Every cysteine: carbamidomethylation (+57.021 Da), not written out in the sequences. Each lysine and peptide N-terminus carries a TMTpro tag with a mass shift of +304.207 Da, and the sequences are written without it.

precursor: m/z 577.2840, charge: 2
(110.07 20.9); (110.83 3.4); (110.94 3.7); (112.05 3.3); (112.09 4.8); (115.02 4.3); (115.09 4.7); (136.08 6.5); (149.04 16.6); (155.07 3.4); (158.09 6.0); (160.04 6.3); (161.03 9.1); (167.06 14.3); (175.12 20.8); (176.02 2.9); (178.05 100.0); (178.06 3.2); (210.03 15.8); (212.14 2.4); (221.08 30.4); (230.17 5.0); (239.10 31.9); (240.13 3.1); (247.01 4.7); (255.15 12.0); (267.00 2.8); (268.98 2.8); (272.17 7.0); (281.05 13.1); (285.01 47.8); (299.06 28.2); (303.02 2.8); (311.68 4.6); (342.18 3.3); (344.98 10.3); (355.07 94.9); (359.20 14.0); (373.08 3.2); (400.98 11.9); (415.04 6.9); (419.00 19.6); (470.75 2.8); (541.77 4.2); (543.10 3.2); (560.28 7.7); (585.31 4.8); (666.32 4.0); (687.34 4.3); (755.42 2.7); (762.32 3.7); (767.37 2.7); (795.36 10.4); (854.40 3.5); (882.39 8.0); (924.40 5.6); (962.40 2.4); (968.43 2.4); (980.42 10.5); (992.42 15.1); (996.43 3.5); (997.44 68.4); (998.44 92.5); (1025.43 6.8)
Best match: SCGGESPR
Confidence in the match: 90%
PTMs: only the fixed ones | Chemical formula: C39[13C]7H77N13[15N]2O17S | Theoretical neutral mass: 1152.5518 Da | Precursor error: +1.4 ppm | Explained intensity: 11% | Protein match: CRK SH3-binding GNRP (Rapgef1, Q3UHC1) | Protein positions: 355-362 | Protein's organism: Mus musculus | Precursor neutral mass: 1152.553 Da
Identified fragments:
y1 175.12
y2 272.17
y3 359.20
y7 762.32
b4 666.32
b5 795.36
b6 882.39
y1-NH3 158.09
y2-NH3 255.15
y3-NH3 342.18
a5 767.37
a6 854.40
immonium R-NH3 112.09

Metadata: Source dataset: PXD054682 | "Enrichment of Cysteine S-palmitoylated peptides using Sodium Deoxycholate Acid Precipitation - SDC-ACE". Organisms in this study: Acyrthosiphon pisum and Mus musculus. Sample details: material: tissue membrane protein fraction (pooled TMT mix of six tissues); tmt channels: kidney, heart, brain, liver, brown adipose tissue, white adipose tissue (2 replicates each), tissue mixture; extract: SDC-ACE enriched de-palmitoylated peptides; method: TMTpro labelling, high pH RP fractionation, Orbitrap Exploris 480, HCD; fraction: high pH fraction 04. The protease here was trypsin. Precursor fragmentation: HCD.